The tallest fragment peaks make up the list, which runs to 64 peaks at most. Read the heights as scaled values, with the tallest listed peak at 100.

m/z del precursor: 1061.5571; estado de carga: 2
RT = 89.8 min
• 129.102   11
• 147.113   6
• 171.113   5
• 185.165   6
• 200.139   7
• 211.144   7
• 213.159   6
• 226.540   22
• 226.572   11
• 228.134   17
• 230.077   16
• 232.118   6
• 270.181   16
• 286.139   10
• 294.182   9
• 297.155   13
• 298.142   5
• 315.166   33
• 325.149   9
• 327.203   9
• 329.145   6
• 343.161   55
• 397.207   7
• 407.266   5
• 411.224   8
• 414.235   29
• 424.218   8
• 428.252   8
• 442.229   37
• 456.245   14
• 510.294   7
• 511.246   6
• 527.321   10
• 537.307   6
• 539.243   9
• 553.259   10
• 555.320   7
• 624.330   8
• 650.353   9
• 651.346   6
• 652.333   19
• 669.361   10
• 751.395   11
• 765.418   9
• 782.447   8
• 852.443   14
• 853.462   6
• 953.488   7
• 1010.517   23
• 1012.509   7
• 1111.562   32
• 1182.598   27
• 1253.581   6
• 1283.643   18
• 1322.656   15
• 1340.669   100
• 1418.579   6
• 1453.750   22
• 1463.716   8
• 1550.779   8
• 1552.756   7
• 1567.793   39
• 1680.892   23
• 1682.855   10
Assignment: GDGLVINIGTATGTTTNELFK - 99%
Modified residues: none
Mass error: +2.0 ppm
Matched intensity: 78%
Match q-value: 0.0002
Species: Fervidobacterium pennivorans
Peak labels:
mz,ion
147.113,y1
294.182,y2
407.266,y3
650.353,y5
751.395,y6
852.443,y7
953.488,y8
1010.517,y9
1111.562,y10
1182.598,y11
1283.643,y12
1340.669,y13
1453.750,y14
1567.793,y15
1680.892,y16
230.077,b3
343.161,b4
442.229,b5
555.320,b6
669.361,b7
782.447,b8
129.102,y1-H2O
1322.656,y13-H2O
1550.779,y15-NH3
325.149,b4-H2O
424.218,b5-H2O
537.307,b6-H2O
651.346,b7-H2O
652.333,b7-NH3
765.418,b8-NH3
315.166,a4
414.235,a5
527.321,a6
171.113,internal-GL
185.165,internal-LV-CO
200.139,internal-IN-CO
213.159,internal-LV
228.134,internal-IN
270.181,internal-GLV
286.139,internal-DGL
327.203,internal-VIN

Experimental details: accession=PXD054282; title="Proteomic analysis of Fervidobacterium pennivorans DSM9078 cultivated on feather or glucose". The sample was prepared from Fervidobacterium pennivorans DSM 9078. Recorded for this sample: strain: DSM 9078; genome: CP003260. The proteins had been digested by trypsin. The measurements were made on Orbitrap Exploris 480.